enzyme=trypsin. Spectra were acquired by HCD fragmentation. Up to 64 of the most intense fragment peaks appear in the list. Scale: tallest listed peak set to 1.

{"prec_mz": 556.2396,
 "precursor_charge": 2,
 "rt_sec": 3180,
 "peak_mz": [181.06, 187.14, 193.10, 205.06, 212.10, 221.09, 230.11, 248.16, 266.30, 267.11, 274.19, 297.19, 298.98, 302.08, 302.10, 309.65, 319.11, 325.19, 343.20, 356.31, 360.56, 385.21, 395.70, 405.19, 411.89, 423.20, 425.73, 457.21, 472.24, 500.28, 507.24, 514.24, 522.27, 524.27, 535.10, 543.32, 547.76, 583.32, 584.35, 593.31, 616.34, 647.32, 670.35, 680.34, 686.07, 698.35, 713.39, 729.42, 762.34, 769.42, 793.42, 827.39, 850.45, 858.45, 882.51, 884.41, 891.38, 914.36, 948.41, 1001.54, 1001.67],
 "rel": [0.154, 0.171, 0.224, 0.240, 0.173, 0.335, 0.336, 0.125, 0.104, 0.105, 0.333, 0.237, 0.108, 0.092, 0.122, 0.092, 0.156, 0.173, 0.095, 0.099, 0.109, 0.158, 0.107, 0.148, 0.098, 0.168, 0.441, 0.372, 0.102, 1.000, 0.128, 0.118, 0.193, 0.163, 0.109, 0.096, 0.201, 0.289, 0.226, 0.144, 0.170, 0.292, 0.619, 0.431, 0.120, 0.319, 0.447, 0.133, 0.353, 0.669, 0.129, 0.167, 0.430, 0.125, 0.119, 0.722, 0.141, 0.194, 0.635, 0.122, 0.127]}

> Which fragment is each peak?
[(274.19, "y2 +VR"), (500.28, "y4 +PE"), (647.32, "y5 +M[+15.9949]"), (762.34, "y6 +D"), (891.38, "y7 +E"), (948.41, "y8 +G"), (221.09, "b2 +YG"), (583.32, "y5-CH4SO"), (698.35, "y6-CH4SO"), (827.39, "y7-CH4SO"), (884.41, "y8-CH4SO"), (193.10, "a2"), (302.10, "GED internal")]

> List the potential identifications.
YGEDM[+15.9949]PEVR (confidence 99%)
Likely interfering peptide: M[+15.9949]GNLSATM[+15.9949]VR [z=2] - b2 205.06, b3 319.11, y4 522.27, y5 593.31, y6 680.34, y7 793.42